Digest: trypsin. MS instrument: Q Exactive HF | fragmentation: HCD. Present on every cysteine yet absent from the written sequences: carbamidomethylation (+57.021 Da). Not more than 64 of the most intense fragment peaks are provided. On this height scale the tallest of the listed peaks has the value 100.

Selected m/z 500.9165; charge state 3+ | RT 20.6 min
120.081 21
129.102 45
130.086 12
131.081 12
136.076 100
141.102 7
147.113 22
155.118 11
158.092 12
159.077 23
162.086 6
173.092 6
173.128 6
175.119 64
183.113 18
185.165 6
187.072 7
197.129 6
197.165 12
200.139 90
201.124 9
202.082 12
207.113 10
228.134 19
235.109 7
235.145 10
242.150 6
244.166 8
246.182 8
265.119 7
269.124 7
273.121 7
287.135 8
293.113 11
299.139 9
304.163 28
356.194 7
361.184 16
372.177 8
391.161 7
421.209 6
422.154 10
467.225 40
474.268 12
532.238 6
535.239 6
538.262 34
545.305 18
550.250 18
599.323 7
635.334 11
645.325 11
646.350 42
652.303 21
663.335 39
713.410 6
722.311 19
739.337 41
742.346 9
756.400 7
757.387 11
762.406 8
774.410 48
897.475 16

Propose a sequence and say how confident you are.
KYEELVSNAYER (confidence 99%)

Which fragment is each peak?
imm. Y (136.076), y1-NH3+ (158.092), y1+ (175.119), internal SNA (273.121), y2-NH3+ (287.135), y2+ (304.163), internal EEL (372.177), b3+ (421.209), internal YEE (422.154), y3+ (467.225), b4-H2O+ (532.238), internal YEEL (535.239), y4+ (538.262), b4+ (550.250), b5-H2O+ (645.325), y5+ (652.303), b5+ (663.335), y6-NH3+ (722.311), y6+ (739.337), b6+ (762.406)
Probable co-eluting peptide: NLQTALGER [z=2] - b2+ (228.134), b3+ (356.194), y3+ (361.184), y4+ (474.268), y5+ (545.305), y6+ (646.350), y7+ (774.410)